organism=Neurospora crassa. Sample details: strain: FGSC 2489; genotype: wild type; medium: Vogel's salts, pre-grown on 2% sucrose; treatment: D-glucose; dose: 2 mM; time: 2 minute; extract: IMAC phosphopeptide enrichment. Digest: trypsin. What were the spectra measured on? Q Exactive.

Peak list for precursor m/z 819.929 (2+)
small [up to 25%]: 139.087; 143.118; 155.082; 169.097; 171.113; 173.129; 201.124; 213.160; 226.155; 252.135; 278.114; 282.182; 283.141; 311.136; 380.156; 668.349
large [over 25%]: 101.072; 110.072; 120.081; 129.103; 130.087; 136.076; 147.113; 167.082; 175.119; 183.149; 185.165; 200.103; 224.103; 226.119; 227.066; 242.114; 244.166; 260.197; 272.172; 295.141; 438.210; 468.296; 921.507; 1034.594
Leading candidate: LVS[Phospho]PQIAQEFSVLK (90%)
Modified residues: phosphorylation on S3; Calculated mass: 1637.8430 Da; Bonds covered: 6 of 13; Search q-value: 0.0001; Protein: GTPase FZO1 (uvs-5, Q7RXS3); Residues whose order the peaks leave open: L1-V2, P4-Q5, A7-V12
Fragment assignments:
ion	m/z
y1-H2O+	129.10
imm. F	120.08
y1+	147.11
y8+	921.51
imm. Q	101.07
y1-NH3+	130.09
y2+	260.20
y9+	1034.59
a2+	185.17
b3-H3PO4+	282.18
b2+	213.16
b3+	380.16